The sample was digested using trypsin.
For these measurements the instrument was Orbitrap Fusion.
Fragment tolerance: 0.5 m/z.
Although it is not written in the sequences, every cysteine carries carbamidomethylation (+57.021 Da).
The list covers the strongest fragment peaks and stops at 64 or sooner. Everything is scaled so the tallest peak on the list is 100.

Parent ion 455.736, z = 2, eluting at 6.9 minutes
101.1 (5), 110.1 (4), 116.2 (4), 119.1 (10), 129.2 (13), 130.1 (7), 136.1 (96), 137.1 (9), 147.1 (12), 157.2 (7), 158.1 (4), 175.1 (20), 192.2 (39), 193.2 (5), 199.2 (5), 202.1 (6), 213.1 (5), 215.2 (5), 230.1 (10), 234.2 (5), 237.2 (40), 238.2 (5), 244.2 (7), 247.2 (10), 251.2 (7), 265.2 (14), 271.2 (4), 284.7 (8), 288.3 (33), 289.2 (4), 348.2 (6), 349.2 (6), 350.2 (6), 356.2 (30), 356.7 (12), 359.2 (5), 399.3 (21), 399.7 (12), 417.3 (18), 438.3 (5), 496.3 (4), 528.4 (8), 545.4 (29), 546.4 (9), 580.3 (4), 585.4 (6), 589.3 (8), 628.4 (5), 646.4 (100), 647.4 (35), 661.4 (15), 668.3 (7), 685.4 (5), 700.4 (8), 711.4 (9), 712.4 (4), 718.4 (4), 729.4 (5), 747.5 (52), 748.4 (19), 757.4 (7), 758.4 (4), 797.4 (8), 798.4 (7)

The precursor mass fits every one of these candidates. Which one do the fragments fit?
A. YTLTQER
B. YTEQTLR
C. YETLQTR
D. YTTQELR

Option: D; peptide: YTTQELR.

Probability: 99%
Annotated peaks: 157.2 (y1-H2O), 175.1 (y1), 237.2 (a2), 247.2 (b2-H2O), 265.2 (b2), 271.2 (y2-NH3), 288.3 (y2), 348.2 (b3-H2O), 399.3 (y3-H2O), 417.3 (y3), 528.4 (y4-NH3), 545.4 (y4), 546.4 (y4 13C), 628.4 (y5-H2O), 646.4 (y5), 647.4 (y5 13C), 718.4 (b6-H2O), 729.4 (y6-H2O), 747.5 (y6), 748.4 (y6 13C)